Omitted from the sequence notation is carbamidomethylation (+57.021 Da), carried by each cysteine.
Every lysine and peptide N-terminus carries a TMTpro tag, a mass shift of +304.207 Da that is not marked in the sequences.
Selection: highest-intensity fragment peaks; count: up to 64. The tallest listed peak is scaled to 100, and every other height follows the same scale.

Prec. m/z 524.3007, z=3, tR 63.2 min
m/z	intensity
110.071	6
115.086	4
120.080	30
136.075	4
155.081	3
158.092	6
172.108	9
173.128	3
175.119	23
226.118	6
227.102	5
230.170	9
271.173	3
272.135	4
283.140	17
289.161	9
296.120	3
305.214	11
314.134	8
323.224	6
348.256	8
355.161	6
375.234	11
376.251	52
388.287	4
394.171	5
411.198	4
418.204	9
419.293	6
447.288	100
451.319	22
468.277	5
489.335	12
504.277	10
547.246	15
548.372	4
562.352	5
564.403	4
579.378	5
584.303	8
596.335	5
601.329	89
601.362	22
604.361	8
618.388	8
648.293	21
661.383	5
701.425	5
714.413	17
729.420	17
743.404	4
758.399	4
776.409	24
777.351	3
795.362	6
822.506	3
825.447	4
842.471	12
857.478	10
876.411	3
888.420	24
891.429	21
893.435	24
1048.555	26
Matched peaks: 175.119: y1 +R, 375.234: y3 +SL, 504.277: y4 +E, 601.329: y5 +P, 714.413: y6 +L, 842.471: y7 +Q, 376.251: b1 +A, 447.288: b2 +A, 601.362: b4 +PG, 729.420: b5 +Q, 857.478: b6 +Q, 158.092: y1-NH3, 271.173: y2-NH3, 584.303: y5-NH3, 825.447: y7-NH3, 348.256: a1, 419.293: a2, 701.425: a5, 155.081: internal-PG, 226.118: internal-APG, 227.102: internal-PE, 283.140: internal-PGQ, 314.134: internal-PES, 411.198: internal-PGQQ, 305.214: whole tag
First choice: AAPGQQLPESLR (near certain, 99%)
Mods: only the fixed ones | Calculated mass: 1569.8799 Da | Error: +0.2 ppm | Backbone bonds with an ion: 9 of 11 | Precursor neutral mass: 1569.880 Da

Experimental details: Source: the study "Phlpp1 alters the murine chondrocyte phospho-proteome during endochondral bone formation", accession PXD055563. Sample from Mus musculus. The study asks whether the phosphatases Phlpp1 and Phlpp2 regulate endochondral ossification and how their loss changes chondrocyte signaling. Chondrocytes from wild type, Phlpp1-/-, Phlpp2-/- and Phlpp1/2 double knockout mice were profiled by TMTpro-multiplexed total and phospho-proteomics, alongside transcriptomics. Conditions of this sample: material: chondrocytes; extract: total protein (unenriched); fraction: 10. The digesting enzyme was trypsin. Measured on Orbitrap Fusion Lumos.